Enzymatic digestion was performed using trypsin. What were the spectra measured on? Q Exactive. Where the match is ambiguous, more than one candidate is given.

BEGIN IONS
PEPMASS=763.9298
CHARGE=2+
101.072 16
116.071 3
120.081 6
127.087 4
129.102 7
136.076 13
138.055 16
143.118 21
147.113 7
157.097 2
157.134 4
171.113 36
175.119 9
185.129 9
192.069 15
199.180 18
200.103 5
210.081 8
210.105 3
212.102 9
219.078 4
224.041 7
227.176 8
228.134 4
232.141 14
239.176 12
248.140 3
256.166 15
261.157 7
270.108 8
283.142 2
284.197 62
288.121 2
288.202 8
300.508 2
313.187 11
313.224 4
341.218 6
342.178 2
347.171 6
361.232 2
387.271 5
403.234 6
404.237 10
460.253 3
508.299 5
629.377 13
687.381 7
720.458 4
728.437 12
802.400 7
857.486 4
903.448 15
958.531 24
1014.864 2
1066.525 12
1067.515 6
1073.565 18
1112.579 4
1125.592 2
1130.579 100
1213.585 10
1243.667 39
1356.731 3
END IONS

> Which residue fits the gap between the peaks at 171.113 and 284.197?
Spacing 113.084 -> leucine or isoleucine (L/I), residue mass 113.084.

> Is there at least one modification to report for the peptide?
The answer is no.

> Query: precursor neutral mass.
A neutral mass of 1525.845 Da follows from (m/z − 1.00728) × 2.

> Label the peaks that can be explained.
* 175.119 = y1 +R
* 288.202 = y2 +L
* 387.271 = y3 +V
* 629.377 = y5 +NQ
* 728.437 = y6 +V
* 857.486 = y7 +E
* 958.531 = y8 +T
* 1073.565 = y9 +D
* 1130.579 = y10 +G
* 1243.667 = y11 +L
* 1356.731 = y12 +I
* 171.113 = b2 +GI
* 284.197 = b3 +I
* 1112.579 = y10-H2O
* 143.118 = a2
* 199.180 = internal II-CO
* 227.176 = internal II
* 228.134 = internal QV
* 341.218 = internal QVL
* 342.178 = internal VNQ
* 101.072 = immonium Q

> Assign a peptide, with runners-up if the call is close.
GIILGDTEVNQVLR
Est. probability: 99%

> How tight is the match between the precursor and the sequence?
The error is -0.9 ppm relative to the theoretical m/z of 763.9305.